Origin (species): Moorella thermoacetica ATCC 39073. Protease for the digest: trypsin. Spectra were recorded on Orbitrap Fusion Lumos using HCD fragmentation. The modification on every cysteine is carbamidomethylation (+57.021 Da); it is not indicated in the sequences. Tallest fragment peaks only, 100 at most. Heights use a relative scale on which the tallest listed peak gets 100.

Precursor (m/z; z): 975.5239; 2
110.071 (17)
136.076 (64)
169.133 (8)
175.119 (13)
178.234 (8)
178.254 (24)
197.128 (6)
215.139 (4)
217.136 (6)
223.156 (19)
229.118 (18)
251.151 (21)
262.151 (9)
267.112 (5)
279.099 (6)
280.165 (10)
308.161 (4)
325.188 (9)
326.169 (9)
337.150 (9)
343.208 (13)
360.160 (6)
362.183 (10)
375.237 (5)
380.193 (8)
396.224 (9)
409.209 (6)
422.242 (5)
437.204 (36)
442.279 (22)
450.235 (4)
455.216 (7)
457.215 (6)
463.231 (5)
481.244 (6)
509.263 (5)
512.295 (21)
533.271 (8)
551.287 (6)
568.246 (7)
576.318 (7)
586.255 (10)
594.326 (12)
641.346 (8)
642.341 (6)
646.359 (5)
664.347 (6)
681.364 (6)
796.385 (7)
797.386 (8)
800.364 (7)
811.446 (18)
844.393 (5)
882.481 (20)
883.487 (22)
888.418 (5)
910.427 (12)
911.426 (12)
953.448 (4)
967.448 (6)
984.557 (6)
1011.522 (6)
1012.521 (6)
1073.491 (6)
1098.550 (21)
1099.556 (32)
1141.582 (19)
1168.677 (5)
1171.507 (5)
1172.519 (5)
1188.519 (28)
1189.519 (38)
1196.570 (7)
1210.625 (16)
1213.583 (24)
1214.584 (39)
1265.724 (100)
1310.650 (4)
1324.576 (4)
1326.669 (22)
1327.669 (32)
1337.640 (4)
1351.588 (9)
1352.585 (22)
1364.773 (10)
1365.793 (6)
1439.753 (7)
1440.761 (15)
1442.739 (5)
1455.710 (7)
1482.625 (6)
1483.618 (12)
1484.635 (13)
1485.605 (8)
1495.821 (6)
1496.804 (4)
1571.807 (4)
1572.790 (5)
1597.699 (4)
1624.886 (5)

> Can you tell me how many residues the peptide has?
The peptide is 18 residues long.

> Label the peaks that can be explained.
1265.724 (y(12)) | 437.204 (b(4)-H2O) | 442.279 (y(4)) | 883.487 (y(8)) | 343.208 (y(3)) | 175.119 (y(1)) | 1364.773 (y(13)) | 586.255 (b(5)) | 326.169 (b(3)) | 568.246 (b(5)-H2O) | 576.318 (y(11)-NH3^2+) | 455.216 (b(4)) | 360.160 (int. VEM) | 1495.821 (y(14)) | 984.557 (y(9)) | 457.215 (int. PVEM) | 1624.886 (y(15)) | 1168.677 (y(11)) | 308.161 (b(3)-H2O)

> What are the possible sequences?
EPVEMVPALTVNIDVPAR (confidence 0.99)
Further peaks fit a co-eluting peptide: HLETLSNNYDYM(+15.99)VIDSEAGLEHISR, 3+, precursor 974.80. Ions: 251.151 (b(2)) | 262.151 (y(2)) | 375.237 (y(3)) | 380.193 (b(3)) | 481.244 (b(4)) | 512.295 (y(4)) | 594.326 (b(5)) | 811.446 (y(7)) | 882.481 (y(8)) | 1011.522 (y(9)) | 1098.550 (y(10)) | 1213.583 (y(11)) | 1326.669 (y(12))